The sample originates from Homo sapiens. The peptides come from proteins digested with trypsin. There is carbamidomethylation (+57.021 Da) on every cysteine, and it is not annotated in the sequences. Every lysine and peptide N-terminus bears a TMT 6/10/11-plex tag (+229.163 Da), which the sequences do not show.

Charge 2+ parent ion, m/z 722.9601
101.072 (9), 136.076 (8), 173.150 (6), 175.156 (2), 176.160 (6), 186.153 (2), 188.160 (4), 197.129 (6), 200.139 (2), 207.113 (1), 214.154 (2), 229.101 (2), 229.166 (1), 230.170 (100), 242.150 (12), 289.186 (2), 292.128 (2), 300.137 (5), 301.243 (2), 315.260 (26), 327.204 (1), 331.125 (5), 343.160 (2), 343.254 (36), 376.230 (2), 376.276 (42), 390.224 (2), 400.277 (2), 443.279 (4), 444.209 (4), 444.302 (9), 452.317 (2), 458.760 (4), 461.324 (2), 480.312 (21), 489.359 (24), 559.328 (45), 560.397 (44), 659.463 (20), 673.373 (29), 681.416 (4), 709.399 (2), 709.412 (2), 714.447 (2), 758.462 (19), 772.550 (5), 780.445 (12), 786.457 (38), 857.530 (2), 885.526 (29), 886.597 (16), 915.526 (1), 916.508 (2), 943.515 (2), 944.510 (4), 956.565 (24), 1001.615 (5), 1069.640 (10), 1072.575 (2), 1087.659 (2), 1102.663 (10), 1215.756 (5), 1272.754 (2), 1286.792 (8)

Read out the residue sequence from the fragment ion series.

For the precursor at m/z 722.9601 in charge state 2+, the neutral mass is 1443.906 Da.

Reading the y ions from the C-terminus, with water plus a proton (19.018) as the start:
y1 376.276: +357.258 = K(+229.16)
y2 489.359: +113.083 = L/I
y3 560.397: +71.038 = A
y4 659.463: +99.066 = V
y5 772.550: +113.087 = L/I
y6 886.597: +114.047 = N
y7 1001.615: +115.018 = D
y8 1102.663: +101.048 = T
Step from the last y ion to MH+: 342.25 = L/I with the terminal +229.16

b ladder as read from the N-terminus, with a proton (1.007) as the base:
b1 343.254: +342.247 = L/I with the terminal +229.16
b2 444.302: +101.048 = T
b3 559.328: +115.026 = D
b4 673.373: +114.045 = N
b5 786.457: +113.084 = L/I
b6 885.526: +99.069 = V
b7 956.565: +71.039 = A
b8 1069.640: +113.075 = L/I
From the last b ion to the whole peptide (MH+ - H2O): 357.26 = K(+229.16)

Peptide matched to the spectrum: LTDNLVALK, computed mass 1443.907 Da. Caveat: nothing in these steps tells L from I.

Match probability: 0.99
Annotated peaks:
mz,ion
230.170,cleaved tag
315.260,a1
327.204,NLV internal
331.125,TDN internal
343.160,DNL internal
343.254,b1
376.276,y1
444.209,TDNL internal
444.302,b2
489.359,y2
559.328,b3
560.397,y3
659.463,y4
673.373,b4
714.447,precursor-NH3++
758.462,a5
772.550,y5
786.457,b5
857.530,a6
885.526,b6
886.597,y6
956.565,b7
1001.615,y7
1069.640,b8
1102.663,y8